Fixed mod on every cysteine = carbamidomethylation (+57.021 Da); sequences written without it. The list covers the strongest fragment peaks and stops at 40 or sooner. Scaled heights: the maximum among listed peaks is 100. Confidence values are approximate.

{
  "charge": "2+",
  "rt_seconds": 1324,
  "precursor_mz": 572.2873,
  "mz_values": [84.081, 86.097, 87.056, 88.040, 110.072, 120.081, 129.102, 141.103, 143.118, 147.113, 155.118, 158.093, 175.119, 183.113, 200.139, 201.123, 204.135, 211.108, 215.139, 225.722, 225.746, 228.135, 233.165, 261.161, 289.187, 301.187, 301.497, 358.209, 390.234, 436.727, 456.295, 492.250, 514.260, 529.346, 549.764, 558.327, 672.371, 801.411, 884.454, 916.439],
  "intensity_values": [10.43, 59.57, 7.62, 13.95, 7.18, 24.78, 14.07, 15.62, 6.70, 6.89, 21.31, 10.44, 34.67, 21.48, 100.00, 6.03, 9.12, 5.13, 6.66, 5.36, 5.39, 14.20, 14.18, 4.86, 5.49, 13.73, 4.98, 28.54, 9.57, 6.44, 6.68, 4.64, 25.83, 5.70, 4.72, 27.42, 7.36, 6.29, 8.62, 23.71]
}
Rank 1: NIDENPATAAK (confidence 0.99)
Formula: C47H78N14O19
Precursor mass error: +2.9 ppm
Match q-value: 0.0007
Taxon: Streptomyces peucetius
Observed mass: 1142.560 Da
Peak labels:
84.081,immonium K-NH3
86.097,immonium L/I
87.056,a1
88.040,immonium D
129.102,y1-H2O
147.113,y1
200.139,a2
201.123,y2-NH3
211.108,b2-NH3
228.135,b2
289.187,y3
390.234,y4
558.327,y6
672.371,y7
801.411,y8
916.439,y9

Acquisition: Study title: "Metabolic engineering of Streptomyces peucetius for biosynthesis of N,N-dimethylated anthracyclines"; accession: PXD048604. The sample was taken from Streptomyces peucetius subsp. caesius. Protease for the digest: trypsin. The peptide ions were fragmented by HCD; the mass spectrometer was Q Exactive HF.